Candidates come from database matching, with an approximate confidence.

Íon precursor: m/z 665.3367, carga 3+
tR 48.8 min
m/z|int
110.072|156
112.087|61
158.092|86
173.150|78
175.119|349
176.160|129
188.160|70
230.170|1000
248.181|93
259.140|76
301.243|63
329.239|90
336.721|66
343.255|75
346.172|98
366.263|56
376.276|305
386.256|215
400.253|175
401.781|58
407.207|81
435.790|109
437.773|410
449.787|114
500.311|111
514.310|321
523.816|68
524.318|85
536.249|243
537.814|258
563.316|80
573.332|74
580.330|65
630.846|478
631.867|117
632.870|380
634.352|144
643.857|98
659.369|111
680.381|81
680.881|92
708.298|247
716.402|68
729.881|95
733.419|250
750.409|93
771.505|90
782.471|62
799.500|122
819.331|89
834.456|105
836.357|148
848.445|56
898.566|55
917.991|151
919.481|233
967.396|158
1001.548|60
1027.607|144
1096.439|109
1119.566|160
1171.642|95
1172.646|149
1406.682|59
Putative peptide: (tmt)-IRGGSVVEMQGDEMTR - 0.99
PTMs: a TMT 6/10/11-plex tag on the N-terminus | Molecular formula: C78[13C]4H141N24[15N]O28S2 | Precursor mass error: -2.1 ppm | Explained intensity: 42% | Backbone bonds with an ion: 9 of 15 | Species: Equus caballus | Precursor neutral mass: 1992.988 Da
Explained peaks:
112.087 → R-NH3 immonium
158.092 → y1-NH3+
175.119 → y1+
230.170 → whole tag
259.140 → y2-NH3+
343.255 → b1+
400.253 → b6++
407.207 → y3+
449.787 → b7++
514.310 → b8++
536.249 → y4+
643.857 → b10++
708.298 → y6+
729.881 → b12++
771.505 → a6+
782.471 → b6-NH3+
799.500 → b6+
819.331 → y7-NH3+
836.357 → y7+
898.566 → b7+
967.396 → y8+
1027.607 → b8+
1096.439 → y9+

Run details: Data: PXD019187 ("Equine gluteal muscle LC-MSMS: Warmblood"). Taxon: Equus caballus. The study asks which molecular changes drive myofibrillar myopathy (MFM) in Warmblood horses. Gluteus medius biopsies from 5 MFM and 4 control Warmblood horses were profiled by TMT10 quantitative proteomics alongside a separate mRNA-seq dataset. The sample: strain: Warmblood; material: gluteus medius muscle; mixed groups: myofibrillar myopathy and control horses in one TMT10 set; extract: RIPA buffer protein extract, tryptic peptides. Digestion of the proteins employed trypsin. Measurements were performed with Q Exactive HF as the instrument.